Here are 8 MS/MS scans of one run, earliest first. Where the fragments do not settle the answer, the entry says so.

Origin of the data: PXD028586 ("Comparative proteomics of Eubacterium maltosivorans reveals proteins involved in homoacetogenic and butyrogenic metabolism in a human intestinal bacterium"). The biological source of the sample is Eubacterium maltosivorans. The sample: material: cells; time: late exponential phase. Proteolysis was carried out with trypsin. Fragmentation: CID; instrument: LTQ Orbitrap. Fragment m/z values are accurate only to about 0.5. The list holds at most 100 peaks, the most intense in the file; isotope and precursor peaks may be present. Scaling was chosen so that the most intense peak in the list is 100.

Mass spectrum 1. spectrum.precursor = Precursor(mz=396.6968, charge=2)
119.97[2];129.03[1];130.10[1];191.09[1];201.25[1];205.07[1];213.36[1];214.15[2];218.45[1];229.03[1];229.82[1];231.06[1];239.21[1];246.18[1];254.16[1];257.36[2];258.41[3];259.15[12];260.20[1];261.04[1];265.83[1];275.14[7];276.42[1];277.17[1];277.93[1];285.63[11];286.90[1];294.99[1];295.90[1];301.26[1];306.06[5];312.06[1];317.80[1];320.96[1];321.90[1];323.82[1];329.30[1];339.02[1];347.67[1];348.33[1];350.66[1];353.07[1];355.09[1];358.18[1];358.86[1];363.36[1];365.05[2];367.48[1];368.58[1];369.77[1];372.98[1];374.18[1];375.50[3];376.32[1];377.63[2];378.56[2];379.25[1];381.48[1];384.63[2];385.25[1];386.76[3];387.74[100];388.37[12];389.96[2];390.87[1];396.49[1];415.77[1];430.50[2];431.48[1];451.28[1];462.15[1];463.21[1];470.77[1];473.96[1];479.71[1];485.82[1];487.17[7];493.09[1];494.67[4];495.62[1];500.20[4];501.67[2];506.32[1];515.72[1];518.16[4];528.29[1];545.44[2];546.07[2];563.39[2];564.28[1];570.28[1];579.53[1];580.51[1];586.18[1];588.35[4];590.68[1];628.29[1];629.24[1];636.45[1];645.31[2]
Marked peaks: {"275.14": "y2", "285.63": "y5-H2O 2+", "306.06": "b3", "387.74": "precursor-H2O 2+", "388.37": "precursor-NH3 2+", "487.17": "y4", "500.20": "b5-H2O", "518.16": "b5", "588.35": "y5"}
Matches: {"FGTPDQK": "85%"}
Mods: none | Theoretical neutral mass: 791.3814 Da | Matched intensity: 60% | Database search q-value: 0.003 | Taxon: Eubacterium maltosivorans

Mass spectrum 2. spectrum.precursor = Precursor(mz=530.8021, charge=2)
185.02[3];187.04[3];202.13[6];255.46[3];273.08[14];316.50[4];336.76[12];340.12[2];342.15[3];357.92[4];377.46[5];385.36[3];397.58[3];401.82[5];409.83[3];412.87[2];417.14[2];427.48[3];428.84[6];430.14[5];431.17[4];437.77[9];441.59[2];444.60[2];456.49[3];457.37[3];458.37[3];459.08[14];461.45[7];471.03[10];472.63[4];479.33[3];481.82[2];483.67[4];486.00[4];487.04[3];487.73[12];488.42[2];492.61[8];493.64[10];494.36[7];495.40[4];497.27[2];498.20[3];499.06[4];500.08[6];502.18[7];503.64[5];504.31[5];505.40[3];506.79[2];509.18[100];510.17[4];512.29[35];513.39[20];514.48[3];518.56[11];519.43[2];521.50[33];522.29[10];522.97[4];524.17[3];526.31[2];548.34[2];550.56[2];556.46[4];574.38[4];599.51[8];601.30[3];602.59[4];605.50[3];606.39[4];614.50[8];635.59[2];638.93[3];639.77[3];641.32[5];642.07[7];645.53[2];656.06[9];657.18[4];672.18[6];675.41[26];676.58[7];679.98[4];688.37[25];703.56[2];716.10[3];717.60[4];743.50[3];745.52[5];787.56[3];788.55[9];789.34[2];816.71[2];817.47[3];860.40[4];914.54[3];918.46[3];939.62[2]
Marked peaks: {"185.02": "b2-NH3", "202.13": "b2", "273.08": "b3", "461.45": "y4", "487.73": "y9 2+", "521.50": "precursor-H2O 2+", "574.38": "y5", "675.41": "y6", "676.58": "y6 isotope", "788.55": "y7", "914.54": "b9"}
Matches: {"SNAITLAKDK": "65%"}

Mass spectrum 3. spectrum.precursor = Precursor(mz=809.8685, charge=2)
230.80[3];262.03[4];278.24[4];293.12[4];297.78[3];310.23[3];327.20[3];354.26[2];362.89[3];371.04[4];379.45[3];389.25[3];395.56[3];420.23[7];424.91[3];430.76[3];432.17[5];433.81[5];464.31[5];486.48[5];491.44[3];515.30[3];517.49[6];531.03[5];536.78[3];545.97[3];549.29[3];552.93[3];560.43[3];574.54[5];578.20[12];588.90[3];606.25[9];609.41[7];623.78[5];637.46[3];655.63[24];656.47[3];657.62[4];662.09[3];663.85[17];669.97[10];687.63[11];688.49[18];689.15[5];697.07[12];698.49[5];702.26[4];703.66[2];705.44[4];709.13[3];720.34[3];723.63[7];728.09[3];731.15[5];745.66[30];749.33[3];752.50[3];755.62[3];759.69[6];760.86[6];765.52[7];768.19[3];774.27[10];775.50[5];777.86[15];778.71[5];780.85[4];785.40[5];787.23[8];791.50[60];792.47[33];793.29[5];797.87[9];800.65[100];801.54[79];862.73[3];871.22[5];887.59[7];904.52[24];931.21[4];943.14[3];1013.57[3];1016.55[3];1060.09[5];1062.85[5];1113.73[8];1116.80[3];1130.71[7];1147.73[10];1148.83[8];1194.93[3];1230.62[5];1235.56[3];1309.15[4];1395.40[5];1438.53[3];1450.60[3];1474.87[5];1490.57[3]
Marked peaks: no assignments
Matches: not identified

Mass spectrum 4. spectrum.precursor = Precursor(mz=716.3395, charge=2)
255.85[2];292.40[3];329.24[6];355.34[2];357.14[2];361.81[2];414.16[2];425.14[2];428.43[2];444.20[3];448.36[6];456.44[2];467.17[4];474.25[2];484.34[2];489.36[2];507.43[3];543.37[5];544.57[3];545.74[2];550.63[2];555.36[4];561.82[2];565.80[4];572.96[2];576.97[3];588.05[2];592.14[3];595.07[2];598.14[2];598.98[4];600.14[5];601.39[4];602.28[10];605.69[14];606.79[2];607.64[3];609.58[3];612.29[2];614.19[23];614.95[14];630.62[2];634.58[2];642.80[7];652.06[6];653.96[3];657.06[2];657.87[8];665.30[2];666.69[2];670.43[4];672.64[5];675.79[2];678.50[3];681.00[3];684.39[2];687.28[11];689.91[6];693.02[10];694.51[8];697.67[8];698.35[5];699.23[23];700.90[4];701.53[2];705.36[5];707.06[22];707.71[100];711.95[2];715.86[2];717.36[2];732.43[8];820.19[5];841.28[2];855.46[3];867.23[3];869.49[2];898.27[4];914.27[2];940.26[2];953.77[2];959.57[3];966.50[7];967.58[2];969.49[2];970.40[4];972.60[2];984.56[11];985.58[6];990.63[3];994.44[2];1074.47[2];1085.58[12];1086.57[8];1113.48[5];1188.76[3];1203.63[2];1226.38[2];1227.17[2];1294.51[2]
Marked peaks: no assignments
Matches: unidentified

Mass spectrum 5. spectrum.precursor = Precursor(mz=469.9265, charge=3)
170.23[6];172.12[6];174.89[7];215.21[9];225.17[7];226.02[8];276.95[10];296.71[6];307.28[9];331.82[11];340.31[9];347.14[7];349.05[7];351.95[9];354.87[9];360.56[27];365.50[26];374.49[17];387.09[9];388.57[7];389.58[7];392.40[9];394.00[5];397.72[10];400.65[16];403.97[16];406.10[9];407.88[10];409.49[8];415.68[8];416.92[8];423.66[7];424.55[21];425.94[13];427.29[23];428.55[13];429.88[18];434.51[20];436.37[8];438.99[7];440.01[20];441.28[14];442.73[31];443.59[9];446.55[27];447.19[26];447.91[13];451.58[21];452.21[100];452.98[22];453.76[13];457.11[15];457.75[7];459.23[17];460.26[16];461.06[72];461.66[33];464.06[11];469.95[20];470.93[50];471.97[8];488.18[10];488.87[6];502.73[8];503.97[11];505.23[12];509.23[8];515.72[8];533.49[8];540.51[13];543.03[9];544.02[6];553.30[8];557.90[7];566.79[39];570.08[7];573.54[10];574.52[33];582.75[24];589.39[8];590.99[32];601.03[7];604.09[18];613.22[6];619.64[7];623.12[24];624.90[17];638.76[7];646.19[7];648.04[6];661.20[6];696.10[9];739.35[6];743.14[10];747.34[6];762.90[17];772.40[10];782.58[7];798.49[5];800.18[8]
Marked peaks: no assignments
Matches: unknown

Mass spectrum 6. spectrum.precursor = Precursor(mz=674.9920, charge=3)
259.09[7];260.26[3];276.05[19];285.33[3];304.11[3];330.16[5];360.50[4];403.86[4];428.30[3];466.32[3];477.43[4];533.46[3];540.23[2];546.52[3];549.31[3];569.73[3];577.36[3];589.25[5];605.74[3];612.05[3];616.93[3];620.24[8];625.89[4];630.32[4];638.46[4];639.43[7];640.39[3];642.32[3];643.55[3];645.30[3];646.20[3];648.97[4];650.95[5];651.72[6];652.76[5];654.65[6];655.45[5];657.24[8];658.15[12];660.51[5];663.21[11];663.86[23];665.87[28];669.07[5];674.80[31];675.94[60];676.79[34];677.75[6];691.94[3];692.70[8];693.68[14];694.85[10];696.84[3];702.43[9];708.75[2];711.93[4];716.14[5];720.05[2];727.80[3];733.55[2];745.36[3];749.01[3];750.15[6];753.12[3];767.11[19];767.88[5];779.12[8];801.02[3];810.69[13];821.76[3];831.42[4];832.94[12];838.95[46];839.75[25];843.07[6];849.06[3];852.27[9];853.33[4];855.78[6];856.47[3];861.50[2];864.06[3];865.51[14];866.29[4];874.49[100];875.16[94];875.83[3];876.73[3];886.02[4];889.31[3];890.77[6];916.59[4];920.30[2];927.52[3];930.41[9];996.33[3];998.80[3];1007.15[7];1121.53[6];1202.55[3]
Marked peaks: {"276.05": "b2", "620.24": "b6", "693.68": "y12-H2O 2+ or y12-NH3 2+", "702.43": "y12 2+", "767.11": "y13 2+", "810.69": "y14 2+", "838.95": "y15 2+", "865.51": "y16-H2O 2+", "874.49": "y16 2+"}
Matches: {"FQAGSEQADAIESLAC(+71.04)RR": "90%"}
Mods: propionamide on C16 | Theoretical neutral mass: 2021.9589 Da | Matched intensity: 27% | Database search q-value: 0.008 | Taxon: Eubacterium maltosivorans

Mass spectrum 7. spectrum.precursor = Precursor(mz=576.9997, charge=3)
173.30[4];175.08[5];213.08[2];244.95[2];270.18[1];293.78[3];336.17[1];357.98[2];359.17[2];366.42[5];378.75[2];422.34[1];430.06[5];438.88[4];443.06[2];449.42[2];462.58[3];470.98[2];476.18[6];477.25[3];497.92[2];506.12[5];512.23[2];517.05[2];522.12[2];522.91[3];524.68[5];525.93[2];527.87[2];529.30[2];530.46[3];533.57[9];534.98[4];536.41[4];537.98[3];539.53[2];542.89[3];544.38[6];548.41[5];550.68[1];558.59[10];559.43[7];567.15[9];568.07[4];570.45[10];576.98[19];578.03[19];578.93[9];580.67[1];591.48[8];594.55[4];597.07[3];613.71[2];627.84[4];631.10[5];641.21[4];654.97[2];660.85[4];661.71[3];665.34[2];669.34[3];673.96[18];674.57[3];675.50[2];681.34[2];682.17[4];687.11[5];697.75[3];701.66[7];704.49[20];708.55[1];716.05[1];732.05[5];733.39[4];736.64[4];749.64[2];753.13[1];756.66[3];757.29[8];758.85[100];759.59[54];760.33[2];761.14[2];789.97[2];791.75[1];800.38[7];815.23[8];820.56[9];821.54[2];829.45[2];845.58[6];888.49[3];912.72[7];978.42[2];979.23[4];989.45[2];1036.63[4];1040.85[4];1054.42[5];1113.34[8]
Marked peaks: {"213.08": "b2", "530.46": "y10 2+", "673.96": "y13 2+", "758.85": "y15 2+"}
Matches: {"VIGLSEAEATAAIDKLK": "45%"}

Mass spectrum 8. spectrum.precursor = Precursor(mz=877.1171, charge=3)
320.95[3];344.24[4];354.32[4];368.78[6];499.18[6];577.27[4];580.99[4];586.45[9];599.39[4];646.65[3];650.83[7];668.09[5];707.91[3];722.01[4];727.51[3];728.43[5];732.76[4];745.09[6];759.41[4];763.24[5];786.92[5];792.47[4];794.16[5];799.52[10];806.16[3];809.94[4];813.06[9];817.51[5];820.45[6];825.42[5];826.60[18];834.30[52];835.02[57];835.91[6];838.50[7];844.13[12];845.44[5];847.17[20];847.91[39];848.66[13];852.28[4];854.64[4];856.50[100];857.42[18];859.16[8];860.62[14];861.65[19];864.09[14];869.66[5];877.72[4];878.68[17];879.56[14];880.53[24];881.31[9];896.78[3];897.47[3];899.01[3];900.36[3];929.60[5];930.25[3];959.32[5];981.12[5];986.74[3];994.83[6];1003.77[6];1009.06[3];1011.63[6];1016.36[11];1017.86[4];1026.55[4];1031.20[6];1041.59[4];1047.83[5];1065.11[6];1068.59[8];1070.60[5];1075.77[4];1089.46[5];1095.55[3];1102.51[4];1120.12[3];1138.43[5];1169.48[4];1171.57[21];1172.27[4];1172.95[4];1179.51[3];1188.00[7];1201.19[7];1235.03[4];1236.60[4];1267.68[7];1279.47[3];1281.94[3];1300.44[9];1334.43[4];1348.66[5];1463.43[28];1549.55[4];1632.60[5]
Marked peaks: no assignments
Matches: unidentified